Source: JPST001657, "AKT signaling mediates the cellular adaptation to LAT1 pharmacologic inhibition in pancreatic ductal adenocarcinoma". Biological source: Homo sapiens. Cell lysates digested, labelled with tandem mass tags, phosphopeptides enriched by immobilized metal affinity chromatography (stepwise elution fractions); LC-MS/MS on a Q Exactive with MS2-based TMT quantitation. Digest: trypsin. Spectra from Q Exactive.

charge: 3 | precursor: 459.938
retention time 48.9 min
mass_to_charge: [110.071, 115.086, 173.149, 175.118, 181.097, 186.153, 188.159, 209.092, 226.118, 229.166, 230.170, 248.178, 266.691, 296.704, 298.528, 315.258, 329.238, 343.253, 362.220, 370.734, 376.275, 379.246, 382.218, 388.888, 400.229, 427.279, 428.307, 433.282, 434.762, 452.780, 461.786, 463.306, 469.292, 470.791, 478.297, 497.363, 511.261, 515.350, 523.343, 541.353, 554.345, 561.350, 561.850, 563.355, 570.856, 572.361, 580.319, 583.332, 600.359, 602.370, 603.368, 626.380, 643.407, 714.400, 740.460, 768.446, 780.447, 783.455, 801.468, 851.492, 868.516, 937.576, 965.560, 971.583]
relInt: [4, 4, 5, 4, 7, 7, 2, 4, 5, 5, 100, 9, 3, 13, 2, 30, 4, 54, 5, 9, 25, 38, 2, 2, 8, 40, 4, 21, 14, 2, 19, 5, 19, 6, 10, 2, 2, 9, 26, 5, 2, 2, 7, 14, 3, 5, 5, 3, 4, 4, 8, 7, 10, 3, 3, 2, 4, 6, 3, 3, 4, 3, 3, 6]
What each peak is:
376.275 y1
266.691 y2++
379.246 y4++
343.253 b1
515.350 y2-NH3
643.407 y3-NH3
740.460 y4-NH3
370.734 y4-NH3++
937.576 y6-H3PO4
469.292 y6-H3PO4++
523.343 b3-H3PO4
452.780 b6-H3PO4++
315.258 a1
427.279 prec-H3PO4+++
226.118 PQ internal
382.218 PQR internal
230.170 intact tag
Putative peptide: (tmt)-IPT(ph)PQRK(tmt)
ID confidence: 0.99
Also possible: n/a
Chemical formula: C53[13C]8H107N14[15N]2O17P
Theoretical neutral mass: 1376.7947 Da
Taxon: Homo sapiens
Measured neutral mass: 1376.792 Da